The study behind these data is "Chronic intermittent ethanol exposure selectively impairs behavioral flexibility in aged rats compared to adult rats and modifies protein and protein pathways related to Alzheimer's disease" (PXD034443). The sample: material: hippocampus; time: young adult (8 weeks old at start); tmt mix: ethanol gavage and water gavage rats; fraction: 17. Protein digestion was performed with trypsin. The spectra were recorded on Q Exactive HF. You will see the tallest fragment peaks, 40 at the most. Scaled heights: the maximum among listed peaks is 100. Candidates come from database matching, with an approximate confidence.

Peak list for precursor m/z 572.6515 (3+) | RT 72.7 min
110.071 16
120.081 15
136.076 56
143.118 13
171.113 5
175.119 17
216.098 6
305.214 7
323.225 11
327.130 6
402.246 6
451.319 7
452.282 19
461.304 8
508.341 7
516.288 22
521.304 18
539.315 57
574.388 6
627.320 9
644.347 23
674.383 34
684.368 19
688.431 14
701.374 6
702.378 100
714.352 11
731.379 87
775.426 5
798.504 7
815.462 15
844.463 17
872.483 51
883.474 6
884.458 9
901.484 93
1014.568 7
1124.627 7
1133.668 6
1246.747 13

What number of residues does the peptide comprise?
Its length is 12 residues.

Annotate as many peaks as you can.
120.081	imm F
136.076	imm Y
143.118	internal IG-CO
171.113	internal IG
175.119	y1+
216.098	internal SQ
305.214	intact tag
402.246	y3+
452.282	b1+
516.288	y4+
521.304	b2-H2O+
539.315	b2+
627.320	y5-NH3+
644.347	y5+
674.383	a3+
684.368	b3-H2O+
702.378	b3+
714.352	y6-NH3+
731.379	y6+
815.462	b4+
844.463	y7+
872.483	b5+
883.474	y8-H2O+
884.458	y8-NH3+
901.484	y8+
1014.568	y9+

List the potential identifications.
[TMTpro]-FSYIGLSQNNLR, 0.99

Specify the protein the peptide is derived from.
RAN binding protein 9 (Ranbp9, A0A8I5Y176), residues 156 to 167.